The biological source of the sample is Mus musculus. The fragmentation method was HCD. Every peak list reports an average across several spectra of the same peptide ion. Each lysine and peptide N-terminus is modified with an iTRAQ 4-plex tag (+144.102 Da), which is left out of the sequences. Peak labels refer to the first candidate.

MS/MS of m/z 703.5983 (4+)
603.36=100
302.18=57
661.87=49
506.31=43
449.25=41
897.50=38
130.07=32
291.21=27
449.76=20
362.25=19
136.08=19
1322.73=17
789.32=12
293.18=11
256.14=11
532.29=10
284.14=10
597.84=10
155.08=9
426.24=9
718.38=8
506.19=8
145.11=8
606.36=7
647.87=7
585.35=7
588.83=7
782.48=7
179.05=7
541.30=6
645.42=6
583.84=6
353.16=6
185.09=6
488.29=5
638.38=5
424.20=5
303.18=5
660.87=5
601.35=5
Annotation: 603.36: y5, 302.18: y5 2+, 661.87: b9 2+, 506.31: y4, 897.50: b5, 291.21: y1, 362.25: y2, 136.08: imm. Y, 1322.73: b9, 293.18: y5-H2O 2+, 256.14: int(PW-CO), 532.29: b7-H2O 2+, 284.14: int(PW), 597.84: b8 2+, 155.08: int(PG), 426.24: int(PSLQ), 718.38: y6, 145.11: cleaved tag, 585.35: y5-H2O, 588.83: b8-H2O 2+, 782.48: b4, 541.30: b7 2+, 645.42: b3, 185.09: int(PS), 488.29: y4-H2O, 638.38: int(IKHD)
Proposed sequence: DIKHDPSLQPWS[Phospho]ASYDPGSAK
Estimated confidence: tentative, 55%
Other possibilities: DIKHDPSLQPWSAS[Phospho]YDPGSAK (tentative, 40%)
Protein: Carbonic anhydrase 3 (Ca3, P16015)
Position in protein: 37-57
Species: Mus musculus